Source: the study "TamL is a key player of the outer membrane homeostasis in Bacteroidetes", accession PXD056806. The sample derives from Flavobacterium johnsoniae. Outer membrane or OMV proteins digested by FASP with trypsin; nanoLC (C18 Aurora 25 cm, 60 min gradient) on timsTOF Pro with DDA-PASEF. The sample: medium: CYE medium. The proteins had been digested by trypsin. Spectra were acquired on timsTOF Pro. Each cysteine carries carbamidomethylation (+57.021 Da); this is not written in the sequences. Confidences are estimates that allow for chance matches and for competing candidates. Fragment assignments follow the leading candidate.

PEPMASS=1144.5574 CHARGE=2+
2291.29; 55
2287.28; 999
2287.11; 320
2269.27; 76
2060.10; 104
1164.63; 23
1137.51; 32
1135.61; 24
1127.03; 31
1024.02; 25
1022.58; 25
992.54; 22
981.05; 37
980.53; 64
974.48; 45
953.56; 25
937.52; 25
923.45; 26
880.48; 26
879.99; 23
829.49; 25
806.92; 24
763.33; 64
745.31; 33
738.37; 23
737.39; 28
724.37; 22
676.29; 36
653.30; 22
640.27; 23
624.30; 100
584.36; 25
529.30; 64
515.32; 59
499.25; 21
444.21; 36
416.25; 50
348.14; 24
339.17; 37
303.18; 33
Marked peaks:
ion	m/z
y2	303.18
y4	515.32
y7	829.49
y8	992.54
y14(2+)	806.92
b4	444.21
b6	676.29
b7	763.33
b7-H2O	745.31
Peptide candidates:
* DQVTMTSPFMSAYSNLVIQR (fairly confident, 90%)
Precursor mass error: +1.1 ppm | Matched intensity: 12% | Backbone bonds with an ion: 7 of 19 | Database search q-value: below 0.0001 | Protein match: Malate synthase (Fjoh_1738, A5FJ45) | Location: 308-327 | Taxon: Flavobacterium johnsoniae | Measured neutral mass: 2287.100 Da | Order not shown by the fragments: D1-T4, M5-T6, P8-A12, S14-L16, V17-I18, Q19-R20